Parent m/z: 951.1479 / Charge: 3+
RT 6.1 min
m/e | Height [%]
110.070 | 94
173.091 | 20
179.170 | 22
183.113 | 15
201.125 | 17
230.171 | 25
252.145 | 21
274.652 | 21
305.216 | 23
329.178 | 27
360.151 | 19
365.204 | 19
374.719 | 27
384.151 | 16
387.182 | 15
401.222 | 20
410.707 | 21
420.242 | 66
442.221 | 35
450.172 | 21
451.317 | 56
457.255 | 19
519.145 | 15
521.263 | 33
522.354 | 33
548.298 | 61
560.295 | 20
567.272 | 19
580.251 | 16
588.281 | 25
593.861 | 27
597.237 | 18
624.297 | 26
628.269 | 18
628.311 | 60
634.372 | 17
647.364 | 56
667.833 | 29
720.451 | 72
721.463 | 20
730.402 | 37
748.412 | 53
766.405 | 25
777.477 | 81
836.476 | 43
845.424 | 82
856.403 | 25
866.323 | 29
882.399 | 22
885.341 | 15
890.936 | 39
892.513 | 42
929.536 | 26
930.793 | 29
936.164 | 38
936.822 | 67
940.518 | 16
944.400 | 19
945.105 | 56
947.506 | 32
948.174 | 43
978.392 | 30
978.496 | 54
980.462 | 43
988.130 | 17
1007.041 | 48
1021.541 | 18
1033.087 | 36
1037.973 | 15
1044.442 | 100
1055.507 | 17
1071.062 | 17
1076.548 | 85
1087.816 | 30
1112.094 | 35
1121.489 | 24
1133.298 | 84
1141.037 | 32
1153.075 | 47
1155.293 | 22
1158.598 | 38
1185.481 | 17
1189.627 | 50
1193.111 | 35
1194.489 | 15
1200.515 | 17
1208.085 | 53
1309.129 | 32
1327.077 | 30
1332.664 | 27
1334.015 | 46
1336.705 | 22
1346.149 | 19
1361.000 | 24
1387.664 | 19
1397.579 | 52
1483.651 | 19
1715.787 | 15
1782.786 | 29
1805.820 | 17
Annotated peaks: 451.317 = y1 +K[+304.2071] | 522.354 = y2 +A | 720.451 = y4 +PT | 777.477 = y5 +G | 892.513 = y6 +D | 1021.541 = y7 +E | 1158.598 = y8 +H | 1387.664 = y10 +DN | 420.242 = b1 +[+304.2071]-D | 548.298 = b2 +Q | 647.364 = b3 +V | 748.412 = b4 +T | 947.506 = b6 +AQ | 1076.548 = b7 +E | 1189.627 = b8 +I | 1336.705 = b9 +F | 980.462 = b14(2+) | 1037.973 = b15(2+) +D | 628.311 = y9-NH3(2+) | 1208.085 = y19-NH3(2+) | 730.402 = b4-H2O | 329.178 = internal QVT | 110.070 = imm(H)
Proposed peptide: [+304.2071]-DQVTAQEIFQDNHEDGPTAK[+304.2071] [near certain, 99%]
Modified residues: a TMTpro tag on the N-terminus and a TMTpro tag on K20
Chemical formula: C110[13C]14H193N29[15N]4O43
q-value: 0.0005
From protein: X-ray repair cross-complementing protein 5 (XRCC5, P13010)
Protein positions: 546-565
Neutral mass: 2850.422 Da
Order not shown by the fragments: A5-Q6, D11-N12, P17-T18

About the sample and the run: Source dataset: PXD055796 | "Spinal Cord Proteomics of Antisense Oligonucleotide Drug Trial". The sample originates from Homo sapiens. Sample details: run type: fraction series; material: spinal cord tissue; extract: high-pH reversed-phase peptide fraction; fraction: 49. Protease used: trypsin. Peptides were fragmented with HCD and the spectra were recorded on Orbitrap Astral.